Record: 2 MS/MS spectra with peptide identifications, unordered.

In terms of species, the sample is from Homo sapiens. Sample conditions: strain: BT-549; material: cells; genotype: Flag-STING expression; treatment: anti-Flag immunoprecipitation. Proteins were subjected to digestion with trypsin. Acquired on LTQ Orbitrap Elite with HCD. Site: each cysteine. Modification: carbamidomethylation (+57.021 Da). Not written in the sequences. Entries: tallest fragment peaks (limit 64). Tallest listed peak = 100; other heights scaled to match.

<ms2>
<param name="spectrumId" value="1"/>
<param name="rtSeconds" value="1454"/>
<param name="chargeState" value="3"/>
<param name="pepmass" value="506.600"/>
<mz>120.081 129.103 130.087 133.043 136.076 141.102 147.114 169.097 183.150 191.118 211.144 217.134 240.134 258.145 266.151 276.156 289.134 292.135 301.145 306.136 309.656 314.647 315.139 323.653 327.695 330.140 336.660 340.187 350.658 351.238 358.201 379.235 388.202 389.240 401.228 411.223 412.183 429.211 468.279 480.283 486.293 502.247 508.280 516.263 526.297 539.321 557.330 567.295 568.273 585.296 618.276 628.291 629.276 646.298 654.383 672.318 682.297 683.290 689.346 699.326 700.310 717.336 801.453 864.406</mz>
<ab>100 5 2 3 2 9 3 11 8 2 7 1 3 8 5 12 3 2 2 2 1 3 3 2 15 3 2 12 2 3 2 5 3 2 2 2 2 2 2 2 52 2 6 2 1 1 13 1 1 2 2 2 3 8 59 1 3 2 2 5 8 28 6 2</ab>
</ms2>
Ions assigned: 147.114 = y1 +K; 276.156 = y2 +E; 389.240 = y3 +I; 486.293 = y4 +P; 557.330 = y5 +A; 654.383 = y6 +P; 327.695 = y6^2; 801.453 = y7 +F; 401.228 = y7^2; 289.134 = b2 +CK; 388.202 = b3 +V; 502.247 = b4 +N; 646.298 = b6 +SG; 323.653 = b6^2; 717.336 = b7 +A; 864.406 = b8 +F; 129.103 = y1-H2O; 130.087 = y1-NH3; 258.145 = y2-H2O; 468.279 = y4-H2O; 539.321 = y5-H2O; 628.291 = b6-H2O; 629.276 = b6-NH3; 314.647 = b6-H2O^2; 315.139 = b6-NH3^2; 699.326 = b7-H2O; 700.310 = b7-NH3; 350.658 = b7-NH3^2; 133.043 = a1; 689.346 = a7; 141.102 = int(PA-CO); 169.097 = int(PA); 183.150 = int(PI-CO); 211.144 = int(PI); 266.151 = int(PAP); 330.140 = int(NSGA); 340.187 = int(PIE); 379.235 = int(PAPI); 411.223 = int(APIE); 508.280 = int(PAPIE); 120.081 = Imm-F
Putative peptide: CKVNSGAFPAPIEK
Est. probability: 99%
Lower-ranked matches: none found

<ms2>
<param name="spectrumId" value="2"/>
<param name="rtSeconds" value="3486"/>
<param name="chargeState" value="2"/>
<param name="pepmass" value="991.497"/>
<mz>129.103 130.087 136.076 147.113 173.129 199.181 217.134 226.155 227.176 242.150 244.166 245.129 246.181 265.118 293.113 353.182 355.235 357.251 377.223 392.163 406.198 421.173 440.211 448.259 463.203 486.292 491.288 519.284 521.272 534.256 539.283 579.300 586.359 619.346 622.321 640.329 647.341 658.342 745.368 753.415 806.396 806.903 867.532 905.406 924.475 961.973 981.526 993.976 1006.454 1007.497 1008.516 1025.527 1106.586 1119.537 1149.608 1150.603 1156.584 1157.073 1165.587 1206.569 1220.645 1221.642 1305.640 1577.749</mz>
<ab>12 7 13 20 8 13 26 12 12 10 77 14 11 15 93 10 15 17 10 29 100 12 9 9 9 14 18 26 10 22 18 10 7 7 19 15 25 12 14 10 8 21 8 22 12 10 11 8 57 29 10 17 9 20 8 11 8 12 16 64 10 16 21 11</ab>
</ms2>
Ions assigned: 147.113 = y1 +K; 246.181 = y2 +V; 377.223 = y3 +M; 448.259 = y4 +A; 579.300 = y5 +M; 1149.608 = y10; 1220.645 = y11 +A; 806.396 = y14^2 +PFM[Oxidation]; 129.103 = y1-H2O; 130.087 = y1-NH3; 353.182 = b3-H2O
Putative peptide: QELPFM[Oxidation]ATENIIMAMVK
Est. probability: 90%
Lower-ranked matches: none found